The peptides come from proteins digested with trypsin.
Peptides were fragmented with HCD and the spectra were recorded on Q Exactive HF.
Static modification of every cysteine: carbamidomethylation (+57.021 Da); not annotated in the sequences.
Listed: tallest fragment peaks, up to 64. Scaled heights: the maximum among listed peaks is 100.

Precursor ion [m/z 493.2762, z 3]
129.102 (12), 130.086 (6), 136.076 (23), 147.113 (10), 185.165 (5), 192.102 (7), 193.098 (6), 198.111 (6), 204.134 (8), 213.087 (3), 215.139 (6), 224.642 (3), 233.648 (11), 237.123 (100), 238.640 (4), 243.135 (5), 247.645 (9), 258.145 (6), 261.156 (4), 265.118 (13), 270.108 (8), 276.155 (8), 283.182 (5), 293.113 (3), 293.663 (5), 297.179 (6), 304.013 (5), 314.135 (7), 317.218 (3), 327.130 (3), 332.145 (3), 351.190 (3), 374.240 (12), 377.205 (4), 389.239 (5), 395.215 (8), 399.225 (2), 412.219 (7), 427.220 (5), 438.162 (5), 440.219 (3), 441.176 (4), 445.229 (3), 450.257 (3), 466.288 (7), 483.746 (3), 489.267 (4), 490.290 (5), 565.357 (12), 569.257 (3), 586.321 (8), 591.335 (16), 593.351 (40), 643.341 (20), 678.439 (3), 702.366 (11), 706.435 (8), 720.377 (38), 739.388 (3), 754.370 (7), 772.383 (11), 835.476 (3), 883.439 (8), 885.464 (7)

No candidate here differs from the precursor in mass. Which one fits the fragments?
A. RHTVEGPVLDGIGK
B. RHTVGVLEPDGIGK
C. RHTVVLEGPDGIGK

Result: C, RHTVVLEGPDGIGK. How many b and y ions does each candidate match? 8 for A, 11 for B and 17 for C.

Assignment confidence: 0.99
Ion assignments:
- 129.102: y1-H2O
- 130.086: y1-NH3
- 147.113: y1
- 198.111: b3 2+
- 204.134: y2
- 238.640: b4-H2O 2+
- 247.645: b4 2+
- 270.108: internal GPD
- 276.155: b2-H2O
- 293.663: y6 2+
- 297.179: b5 2+
- 317.218: y3
- 327.130: internal GPDG
- 374.240: y4
- 377.205: b3-H2O
- 395.215: b3
- 399.225: internal VLEG
- 489.267: y5
- 565.357: a5
- 586.321: y6
- 593.351: b5
- 643.341: y7
- 678.439: a6
- 706.435: b6
- 754.370: y8-H2O
- 772.383: y8
- 835.476: b7
- 885.464: y9
Probable co-eluting peptide: TYETTLEK/2 at m/z 492.75, with b2 265.118, y3 389.239, y4 490.290, y5 591.335, y6 720.377, y7 883.439